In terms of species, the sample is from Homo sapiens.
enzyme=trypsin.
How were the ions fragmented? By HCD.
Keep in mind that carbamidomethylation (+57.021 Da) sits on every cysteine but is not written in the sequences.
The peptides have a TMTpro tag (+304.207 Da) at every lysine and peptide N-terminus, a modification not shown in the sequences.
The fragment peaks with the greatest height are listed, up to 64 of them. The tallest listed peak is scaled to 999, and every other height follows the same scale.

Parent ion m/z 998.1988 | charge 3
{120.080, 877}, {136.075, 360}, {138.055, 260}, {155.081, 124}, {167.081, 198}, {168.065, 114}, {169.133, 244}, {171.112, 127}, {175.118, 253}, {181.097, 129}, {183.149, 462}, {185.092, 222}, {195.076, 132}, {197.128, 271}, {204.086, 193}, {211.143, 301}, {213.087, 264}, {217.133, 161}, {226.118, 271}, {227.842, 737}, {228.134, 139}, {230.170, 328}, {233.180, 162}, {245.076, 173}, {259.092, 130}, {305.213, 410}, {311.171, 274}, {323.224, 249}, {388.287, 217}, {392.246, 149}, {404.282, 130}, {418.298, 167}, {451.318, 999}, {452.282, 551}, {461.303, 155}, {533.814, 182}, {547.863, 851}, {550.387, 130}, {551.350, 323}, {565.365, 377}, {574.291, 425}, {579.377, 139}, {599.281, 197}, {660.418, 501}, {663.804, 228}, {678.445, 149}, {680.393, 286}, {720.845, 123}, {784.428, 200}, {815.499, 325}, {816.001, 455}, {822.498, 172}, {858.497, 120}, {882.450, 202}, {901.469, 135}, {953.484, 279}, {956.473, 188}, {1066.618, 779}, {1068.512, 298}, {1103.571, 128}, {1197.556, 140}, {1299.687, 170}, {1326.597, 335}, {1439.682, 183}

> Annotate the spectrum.
451.318 -> y1 | 120.080 -> imm F | 1066.618 -> y7 | 452.282 -> b1 | 305.213 -> intact tag | 1326.597 -> b9 | 551.350 -> b2 | 1068.512 -> b7 | 680.393 -> b3 | 953.484 -> b6 | 882.450 -> b5 | 1439.682 -> b10 | 533.814 -> y7++ | 822.498 -> y5 | 1197.556 -> b8 | 550.387 -> y2

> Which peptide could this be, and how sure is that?
- FVESDADEELLFNIPFTGNVK [99%]

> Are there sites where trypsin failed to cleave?
Missed sites: 0.

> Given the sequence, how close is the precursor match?
The m/z should be 998.1982 in theory, so the error is +0.6 ppm.